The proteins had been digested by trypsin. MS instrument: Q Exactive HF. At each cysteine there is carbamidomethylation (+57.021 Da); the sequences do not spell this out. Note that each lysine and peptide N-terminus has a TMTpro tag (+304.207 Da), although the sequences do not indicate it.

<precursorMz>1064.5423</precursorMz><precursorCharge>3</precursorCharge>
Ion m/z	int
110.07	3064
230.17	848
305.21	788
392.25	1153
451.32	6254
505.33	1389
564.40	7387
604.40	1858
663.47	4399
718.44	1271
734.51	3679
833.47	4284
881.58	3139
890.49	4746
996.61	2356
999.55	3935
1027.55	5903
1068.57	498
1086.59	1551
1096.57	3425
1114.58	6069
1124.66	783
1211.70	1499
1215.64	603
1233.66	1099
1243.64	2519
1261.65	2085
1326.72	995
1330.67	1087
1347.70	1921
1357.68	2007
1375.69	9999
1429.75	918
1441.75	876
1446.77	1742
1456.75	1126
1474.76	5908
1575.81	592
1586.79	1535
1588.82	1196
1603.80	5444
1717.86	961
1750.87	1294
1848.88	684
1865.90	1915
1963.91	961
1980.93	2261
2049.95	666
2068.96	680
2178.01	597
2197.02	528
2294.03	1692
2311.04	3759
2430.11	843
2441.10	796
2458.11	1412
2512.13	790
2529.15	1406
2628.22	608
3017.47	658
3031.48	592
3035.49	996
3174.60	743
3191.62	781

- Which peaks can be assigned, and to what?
  451.32 y1 | 564.40 y2 | 663.47 y3 | 734.51 y4 | 881.58 y5 | 996.61 y6 | 1124.66 y7 | 1211.70 y8 | 1326.72 y9 | 1441.75 y10 | 1588.82 y11 | 1717.86 y12 | 392.25 b1 | 505.33 b2 | 604.40 b3 | 718.44 b4 | 833.47 b5 | 890.49 b6 | 1027.55 b7 | 1114.58 b8 | 1261.65 b9 | 1375.69 b10 | 1474.76 b11 | 1603.80 b12 | 1750.87 b13 | 1865.90 b14 | 1980.93 b15 | 2311.04 b18 | 2458.11 b19 | 2529.15 b20 | 2628.22 b21 | 1096.57 b8-H2O | 1243.64 b9-H2O | 1357.68 b10-H2O | 1456.75 b11-H2O | 1586.79 b12-NH3 | 1848.88 b14-NH3 | 1963.91 b15-NH3 | 2049.95 b16-H2O | 2178.01 b17-H2O | 2294.03 b18-NH3 | 2441.10 b19-NH3 | 2512.13 b20-NH3 | 999.55 a7 | 1086.59 a8 | 1233.66 a9 | 1347.70 a10 | 1446.77 a11 | 1575.81 a12 | 2430.11 a19 | 3191.62 precursor | 110.07 imm. H | 305.21 tag ion

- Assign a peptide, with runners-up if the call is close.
  SIVNN[+0.9840]GHSFNVEFDDSQDFAVLK, probability 0.99

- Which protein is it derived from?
  Carbonic anhydrase 2 (Ca2, P27139), residues 58 to 80.

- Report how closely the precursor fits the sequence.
  The calculated m/z is 1064.5429, so the error is -0.5 ppm.

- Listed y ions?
  y1, y2, y3, y4, y5, y6, y7, y8, y9, y10, y11 and y12.